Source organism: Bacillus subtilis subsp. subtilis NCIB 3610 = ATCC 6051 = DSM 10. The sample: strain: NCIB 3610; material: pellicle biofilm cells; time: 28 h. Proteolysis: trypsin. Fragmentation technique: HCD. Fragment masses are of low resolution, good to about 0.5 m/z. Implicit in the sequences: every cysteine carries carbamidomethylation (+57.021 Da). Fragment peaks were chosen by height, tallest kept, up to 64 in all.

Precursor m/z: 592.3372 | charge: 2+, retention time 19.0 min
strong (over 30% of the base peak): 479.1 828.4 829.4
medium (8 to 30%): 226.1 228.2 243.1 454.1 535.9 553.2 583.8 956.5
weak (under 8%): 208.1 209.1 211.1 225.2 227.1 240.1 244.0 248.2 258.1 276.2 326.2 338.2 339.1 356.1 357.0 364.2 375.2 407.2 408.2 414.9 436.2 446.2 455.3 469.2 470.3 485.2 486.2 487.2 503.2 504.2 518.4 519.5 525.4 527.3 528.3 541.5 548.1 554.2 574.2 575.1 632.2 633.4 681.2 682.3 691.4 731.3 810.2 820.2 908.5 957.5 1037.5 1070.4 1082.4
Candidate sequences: {"INKPVEQVEK": 0.99}
PTMs: none; Formula: C52H90N14O17; Theoretical neutral mass: 1182.6608 Da; Error: -0.8 ppm; Explained intensity: 60%; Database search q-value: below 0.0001; Observed mass: 1182.660 Da; Order not fixed by the main ion series: none
Fragment assignments: 211.1 [b2-NH3]; 228.2 [b2]; 258.1 [y2-H2O]; 276.2 [y2]; 338.2 [b3-H2O]; 339.1 [b3-NH3]; 356.1 [b3]; 375.2 [y3]; 436.2 [b4-NH3]; 479.1 [y8++]; 485.2 [y4-H2O]; 486.2 [y4-NH3]; 503.2 [y4]; 504.2 [y4 isotope]; 535.9 [y9++]; 632.2 [y5]; 731.3 [y6]; 828.4 [y7]; 829.4 [y7 isotope]; 908.5 [b8]; 956.5 [y8]; 957.5 [y8 isotope]; 1037.5 [b9]; 1070.4 [y9]